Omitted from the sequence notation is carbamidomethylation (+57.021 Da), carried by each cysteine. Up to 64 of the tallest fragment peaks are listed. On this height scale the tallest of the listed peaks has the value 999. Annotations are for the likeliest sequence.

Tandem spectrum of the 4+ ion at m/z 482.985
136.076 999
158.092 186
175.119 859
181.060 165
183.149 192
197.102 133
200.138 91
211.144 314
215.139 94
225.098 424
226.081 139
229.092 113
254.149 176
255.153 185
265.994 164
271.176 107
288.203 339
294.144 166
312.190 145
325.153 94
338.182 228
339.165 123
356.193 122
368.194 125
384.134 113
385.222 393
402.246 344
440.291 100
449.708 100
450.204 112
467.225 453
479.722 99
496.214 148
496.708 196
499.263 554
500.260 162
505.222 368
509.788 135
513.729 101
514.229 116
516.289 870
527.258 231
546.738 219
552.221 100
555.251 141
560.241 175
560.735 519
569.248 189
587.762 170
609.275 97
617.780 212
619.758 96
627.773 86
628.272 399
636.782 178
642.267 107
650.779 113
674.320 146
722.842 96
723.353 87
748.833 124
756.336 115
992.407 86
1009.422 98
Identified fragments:
y1 +R: 175.119
y2 +L: 288.203
y3 +N: 402.246
y4 +N: 516.289
y9²⁺: 617.780
y10²⁺ +L: 674.320
y11²⁺ +P: 722.842
b3 +QNL: 356.193
b8: 1009.422
y1-NH3: 158.092
y2-NH3: 271.176
y3-NH3: 385.222
y4-NH3: 499.263
b2-H2O: 225.098
b2-NH3: 226.081
b3-H2O: 338.182
b3-NH3: 339.165
b4-H2O: 467.225
b8-NH3: 992.407
int. PL-CO: 183.149
int. PL: 211.144
int. NN: 229.092
Imm-Y: 136.076
Best match: QNLEPLFEQYINNLR plus a calcium ion in place of two protons (+37.947 Da), site not determined
Match probability: 90%

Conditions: Organism(s): Plasmodium falciparum 3D7. Digestion protease: trypsin. The instrument was Q Exactive HF, and the fragmentation method was HCD.